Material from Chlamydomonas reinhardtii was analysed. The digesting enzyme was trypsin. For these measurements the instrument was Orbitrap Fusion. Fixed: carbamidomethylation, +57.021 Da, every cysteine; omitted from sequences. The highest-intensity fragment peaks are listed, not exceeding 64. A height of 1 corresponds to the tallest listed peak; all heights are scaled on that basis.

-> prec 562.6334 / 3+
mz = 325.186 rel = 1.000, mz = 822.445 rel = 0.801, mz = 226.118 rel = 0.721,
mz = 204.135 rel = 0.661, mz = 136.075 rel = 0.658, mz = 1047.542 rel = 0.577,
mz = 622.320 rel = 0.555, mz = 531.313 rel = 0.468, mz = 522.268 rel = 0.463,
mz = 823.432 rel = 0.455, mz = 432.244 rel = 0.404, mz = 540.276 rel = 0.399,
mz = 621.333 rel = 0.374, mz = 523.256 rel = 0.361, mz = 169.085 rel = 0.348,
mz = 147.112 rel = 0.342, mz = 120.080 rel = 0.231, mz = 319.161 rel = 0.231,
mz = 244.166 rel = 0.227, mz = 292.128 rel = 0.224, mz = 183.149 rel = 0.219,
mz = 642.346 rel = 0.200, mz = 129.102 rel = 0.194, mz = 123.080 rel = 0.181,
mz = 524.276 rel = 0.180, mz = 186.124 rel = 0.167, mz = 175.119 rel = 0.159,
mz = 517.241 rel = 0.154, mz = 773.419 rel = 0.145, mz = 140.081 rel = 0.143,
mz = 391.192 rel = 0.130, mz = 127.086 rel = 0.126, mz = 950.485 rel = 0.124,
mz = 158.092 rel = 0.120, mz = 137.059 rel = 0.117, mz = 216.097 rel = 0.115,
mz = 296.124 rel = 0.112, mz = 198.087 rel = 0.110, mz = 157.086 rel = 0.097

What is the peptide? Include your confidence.
1) QSPINVPQYQVLDGK [near certain, 99%]

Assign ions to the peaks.
internal PIN 325.19 | internal PQ 226.12 | y2+ 204.14 | Imm-Y 136.08 | y9+ 1047.54 | b6-NH3+ 622.32 | y5+ 531.31 | b5-H2O+ 522.27 | y4+ 432.24 | b5+ 540.28 | b6-H2O+ 621.33 | b5-NH3+ 523.26 | y1+ 147.11 | y3+ 319.16 | internal QY 292.13 | y6-NH3+ 642.35 | y1-H2O+ 129.10 | y9++ 524.28 | y2-H2O+ 186.12 | internal PQYQ 517.24 | y8+ 950.49 | b2+ 216.10 | b3-NH3+ 296.12 | b2-H2O+ 198.09

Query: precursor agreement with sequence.
Calculated m/z: 562.6334; error: 0.0 ppm.

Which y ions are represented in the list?
y1, y2, y3, y4, y5, y8 and y9.

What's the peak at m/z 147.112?
The identity of the m/z 147.112 peak is y1+: the last residue (K), charge 1+.

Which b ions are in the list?
b2 and b5.